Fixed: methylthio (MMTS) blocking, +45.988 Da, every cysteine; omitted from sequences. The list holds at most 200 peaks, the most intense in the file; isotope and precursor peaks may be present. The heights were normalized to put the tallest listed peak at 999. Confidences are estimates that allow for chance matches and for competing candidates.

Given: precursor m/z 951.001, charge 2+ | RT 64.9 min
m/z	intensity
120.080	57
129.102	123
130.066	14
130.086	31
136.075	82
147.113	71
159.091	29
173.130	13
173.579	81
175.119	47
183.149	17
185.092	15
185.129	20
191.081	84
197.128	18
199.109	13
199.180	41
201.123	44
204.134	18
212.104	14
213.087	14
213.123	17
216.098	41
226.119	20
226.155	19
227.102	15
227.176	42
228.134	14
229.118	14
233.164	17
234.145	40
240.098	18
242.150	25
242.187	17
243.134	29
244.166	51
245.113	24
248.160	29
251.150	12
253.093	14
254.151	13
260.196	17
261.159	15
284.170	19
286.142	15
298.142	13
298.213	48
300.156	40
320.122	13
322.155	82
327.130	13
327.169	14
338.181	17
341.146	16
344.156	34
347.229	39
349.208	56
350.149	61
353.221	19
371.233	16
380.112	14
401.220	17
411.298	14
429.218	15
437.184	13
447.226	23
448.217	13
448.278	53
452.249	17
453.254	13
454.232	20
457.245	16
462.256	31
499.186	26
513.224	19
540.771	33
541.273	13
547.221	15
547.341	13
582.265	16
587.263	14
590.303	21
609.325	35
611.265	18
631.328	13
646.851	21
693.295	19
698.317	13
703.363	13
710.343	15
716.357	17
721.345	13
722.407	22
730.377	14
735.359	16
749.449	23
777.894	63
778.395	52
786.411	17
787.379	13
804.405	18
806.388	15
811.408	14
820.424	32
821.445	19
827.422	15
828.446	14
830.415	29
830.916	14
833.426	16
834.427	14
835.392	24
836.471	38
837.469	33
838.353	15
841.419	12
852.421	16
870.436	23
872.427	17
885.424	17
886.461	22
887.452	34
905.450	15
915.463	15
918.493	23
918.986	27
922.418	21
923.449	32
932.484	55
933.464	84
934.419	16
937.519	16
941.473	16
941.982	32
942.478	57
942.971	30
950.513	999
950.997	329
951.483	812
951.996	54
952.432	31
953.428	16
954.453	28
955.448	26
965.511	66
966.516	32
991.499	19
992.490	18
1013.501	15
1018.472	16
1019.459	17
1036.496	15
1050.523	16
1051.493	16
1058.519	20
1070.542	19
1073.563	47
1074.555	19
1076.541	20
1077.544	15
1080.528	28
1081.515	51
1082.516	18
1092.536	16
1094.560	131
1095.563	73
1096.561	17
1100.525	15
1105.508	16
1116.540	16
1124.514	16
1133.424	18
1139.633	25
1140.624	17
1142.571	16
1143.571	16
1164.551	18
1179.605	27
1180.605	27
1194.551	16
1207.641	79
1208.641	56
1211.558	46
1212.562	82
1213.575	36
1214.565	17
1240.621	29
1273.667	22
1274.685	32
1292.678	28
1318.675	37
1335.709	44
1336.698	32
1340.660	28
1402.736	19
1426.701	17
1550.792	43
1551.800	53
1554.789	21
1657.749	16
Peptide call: KLEEQSLHDVLFDLSK
Match confidence: near certain, 99%
Modified residues: none
Formula: C85H137N21O28
Bonds covered: 12 of 15
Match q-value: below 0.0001
Precursor neutral mass: 1899.987 Da
Residues the ladder does not order: K1-L2, E4-Q5, S6-L7
Assigned peaks: {"129.102": "y1-H2O", "147.113": "y1", "965.511": "b8", "777.894": "b13 2+", "942.478": "precursor-NH3 2+", "120.080": "immonium F", "778.395": "b13 2+ 13C", "1073.563": "y9", "234.145": "y2", "347.229": "y3", "609.325": "y5", "540.771": "b9 2+", "966.516": "b8 13C", "1274.685": "b11-H2O", "462.256": "y4", "130.086": "y1-NH3", "942.971": "precursor-NH3 2+ 13C", "830.415": "y14 2+", "1080.528": "b9", "1292.678": "b11", "1179.605": "b10", "1180.605": "b10 13C", "918.493": "y8-H2O", "722.407": "y6", "1273.667": "y11", "646.851": "b11 2+", "590.303": "b10 2+", "1554.789": "b13", "353.221": "b3-H2O", "242.187": "b2", "338.181": "SLH internal", "371.233": "b3", "811.408": "b7-NH3", "828.446": "b7", "830.916": "y14 2+ 13C", "541.273": "b9 2+ 13C"}
Probably co-isolated: YWSQQIEESTTVVTTK [z=2] - y2 248.160, y3 349.208, b2 350.149, b3 437.184, y4 448.278, b5 693.295, b6 806.388, y8 836.471, y10 1094.560, y11 1207.641, y12 1335.709, y14 1550.792

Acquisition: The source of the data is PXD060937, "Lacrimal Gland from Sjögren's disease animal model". The sample analysed here came from Mus musculus. Conditions of this sample: material: lacrimal gland; strain: BALB/c; health: healthy control; time: 38 weeks of age; extract: urea lysate, S-Trap tryptic digest. Protein cleavage by trypsin. The fragmentation method was HCD, and the measurements were made on Orbitrap Fusion ETD.